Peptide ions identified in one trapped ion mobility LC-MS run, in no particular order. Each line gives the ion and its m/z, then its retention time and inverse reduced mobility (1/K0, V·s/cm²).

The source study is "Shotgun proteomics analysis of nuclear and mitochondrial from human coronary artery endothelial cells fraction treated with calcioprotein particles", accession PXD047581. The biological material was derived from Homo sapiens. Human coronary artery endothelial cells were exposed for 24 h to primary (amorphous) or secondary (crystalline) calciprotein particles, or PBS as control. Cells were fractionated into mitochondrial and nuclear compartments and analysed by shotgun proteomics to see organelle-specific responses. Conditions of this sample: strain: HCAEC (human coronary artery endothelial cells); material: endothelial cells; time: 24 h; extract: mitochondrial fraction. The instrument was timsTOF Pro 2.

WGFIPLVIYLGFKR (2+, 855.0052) RT 52.5 min; 1/K0 = 1.166
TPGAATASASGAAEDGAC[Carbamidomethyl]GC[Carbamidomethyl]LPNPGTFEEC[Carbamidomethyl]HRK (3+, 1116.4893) RT 22.8 min; 1/K0 = 1.150
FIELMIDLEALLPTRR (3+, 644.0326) RT 52.8 min; 1/K0 = 0.920
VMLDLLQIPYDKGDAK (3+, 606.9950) RT 42.6 min; 1/K0 = 0.881
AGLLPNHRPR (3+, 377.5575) RT 8.1 min; 1/K0 = 0.698
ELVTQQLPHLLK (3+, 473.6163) RT 32.0 min; 1/K0 = 0.781
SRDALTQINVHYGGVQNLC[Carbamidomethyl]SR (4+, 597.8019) RT 25.4 min; 1/K0 = 0.872
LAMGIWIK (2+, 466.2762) RT 40.5 min; 1/K0 = 0.788
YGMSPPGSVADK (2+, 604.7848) RT 14.9 min; 1/K0 = 0.892
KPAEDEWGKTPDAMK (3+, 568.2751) RT 11.7 min; 1/K0 = 0.851
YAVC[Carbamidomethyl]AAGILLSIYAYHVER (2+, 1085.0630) RT 49.0 min; 1/K0 = 1.341
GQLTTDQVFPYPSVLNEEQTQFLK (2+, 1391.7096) RT 48.0 min; 1/K0 = 1.375
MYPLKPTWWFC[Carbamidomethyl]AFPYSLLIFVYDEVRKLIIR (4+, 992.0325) RT 54.6 min; 1/K0 = 1.126
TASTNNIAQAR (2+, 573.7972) RT 7.9 min; 1/K0 = 0.857
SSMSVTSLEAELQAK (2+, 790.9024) RT 35.5 min; 1/K0 = 1.025
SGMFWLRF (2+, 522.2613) RT 47.2 min; 1/K0 = 0.846
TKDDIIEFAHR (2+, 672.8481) RT 15.7 min; 1/K0 = 0.946
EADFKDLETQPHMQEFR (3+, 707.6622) RT 25.4 min; 1/K0 = 0.926